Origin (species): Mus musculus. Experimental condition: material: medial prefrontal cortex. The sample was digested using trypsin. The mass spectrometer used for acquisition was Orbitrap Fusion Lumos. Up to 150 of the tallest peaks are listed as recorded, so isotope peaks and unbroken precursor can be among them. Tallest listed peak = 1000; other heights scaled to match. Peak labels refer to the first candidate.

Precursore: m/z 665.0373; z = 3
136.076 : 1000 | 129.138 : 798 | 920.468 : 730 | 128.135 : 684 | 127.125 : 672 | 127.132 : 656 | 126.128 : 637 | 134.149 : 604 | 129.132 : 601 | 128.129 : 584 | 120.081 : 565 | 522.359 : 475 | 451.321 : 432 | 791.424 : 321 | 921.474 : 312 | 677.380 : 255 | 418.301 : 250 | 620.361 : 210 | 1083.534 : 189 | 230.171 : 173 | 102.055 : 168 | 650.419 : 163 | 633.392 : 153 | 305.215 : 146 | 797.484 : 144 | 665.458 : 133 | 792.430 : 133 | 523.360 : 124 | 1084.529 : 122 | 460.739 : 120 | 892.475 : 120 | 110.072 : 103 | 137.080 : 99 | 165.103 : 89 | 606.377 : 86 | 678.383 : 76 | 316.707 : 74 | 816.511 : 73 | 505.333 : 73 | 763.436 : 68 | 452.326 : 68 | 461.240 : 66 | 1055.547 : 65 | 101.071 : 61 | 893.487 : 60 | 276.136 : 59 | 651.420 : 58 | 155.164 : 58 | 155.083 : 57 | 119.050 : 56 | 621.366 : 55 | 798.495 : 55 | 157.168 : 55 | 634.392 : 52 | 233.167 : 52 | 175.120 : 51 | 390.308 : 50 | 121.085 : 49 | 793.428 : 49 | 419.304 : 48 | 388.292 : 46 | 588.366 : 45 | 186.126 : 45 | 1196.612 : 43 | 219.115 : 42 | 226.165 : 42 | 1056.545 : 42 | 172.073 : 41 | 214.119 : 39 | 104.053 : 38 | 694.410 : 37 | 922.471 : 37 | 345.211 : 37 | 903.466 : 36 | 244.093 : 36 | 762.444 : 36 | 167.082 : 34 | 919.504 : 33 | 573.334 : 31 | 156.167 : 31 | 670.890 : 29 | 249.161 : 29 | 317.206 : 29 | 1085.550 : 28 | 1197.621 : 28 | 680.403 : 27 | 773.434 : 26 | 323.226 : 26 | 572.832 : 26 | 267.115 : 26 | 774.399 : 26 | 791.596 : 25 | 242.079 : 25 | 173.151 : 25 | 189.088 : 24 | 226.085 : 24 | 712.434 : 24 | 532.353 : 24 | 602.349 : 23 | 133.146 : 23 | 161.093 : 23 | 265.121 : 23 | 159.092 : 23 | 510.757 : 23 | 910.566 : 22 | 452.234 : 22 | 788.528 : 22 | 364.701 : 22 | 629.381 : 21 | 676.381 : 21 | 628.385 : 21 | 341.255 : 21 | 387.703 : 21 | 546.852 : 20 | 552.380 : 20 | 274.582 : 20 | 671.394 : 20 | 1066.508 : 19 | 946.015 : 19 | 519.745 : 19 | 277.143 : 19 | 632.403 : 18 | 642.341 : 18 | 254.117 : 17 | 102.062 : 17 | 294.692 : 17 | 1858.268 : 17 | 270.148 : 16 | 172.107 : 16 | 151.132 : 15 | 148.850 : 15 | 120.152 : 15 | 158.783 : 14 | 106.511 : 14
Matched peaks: 451.321 y1, 226.165 y1^2, 522.359 y2, 650.419 y3, 797.484 y4, 910.566 y5, 418.301 b1, 505.333 b2, 620.361 b3, 677.380 b4, 791.424 b5, 920.468 b6, 1083.534 b7, 1196.612 b8, 632.403 y3-18, 633.392 y3-17, 602.349 b3-18, 774.399 b5-17, 1066.508 b7-17, 390.308 a1, 892.475 a6, 172.073 internal GN, 226.085 internal NE-18, 244.093 internal NE, 276.136 internal FQ, 101.071 imm. Q, 102.055 imm. E, 120.081 imm. F, 136.076 imm. Y, 305.215 whole tag, 126.128 tag reporter, 127.125 tag reporter, 127.132 tag reporter, 128.129 tag reporter, 128.135 tag reporter, 129.132 tag reporter, 129.138 tag reporter, 133.146 tag reporter, 134.149 tag reporter, 121.085 imm. F isotope, 137.080 imm. Y isotope, 277.143 internal FQ isotope, 419.304 b1 isotope, 452.326 y1 isotope, 523.360 y2 isotope, 621.366 b3 isotope, 634.392 y3-17 isotope, 651.420 y3 isotope, 678.383 b4 isotope, 792.430 b5 isotope, 793.428 b5 2nd isotope, 798.495 y4 isotope, 921.474 b6 isotope, 922.471 b6 2nd isotope, 1084.529 b7 isotope, 1197.621 b8 isotope
Candidate: [+304.2071]-LSDGNEYLFQAK[+304.2071]
Match probability: 99%
Elemental formula: C78[13C]14H143N17[15N]4O27
Mass error: +4.4 ppm
Share of listed intensity explained: 81%
Backbone bonds with an ion: 11 of 11
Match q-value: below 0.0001
Source protein: Spectrin beta chain, non-erythrocytic 1 (Sptbn1, Q62261)
Observed mass: 1992.090 Da
Order not fixed by the main ion series: none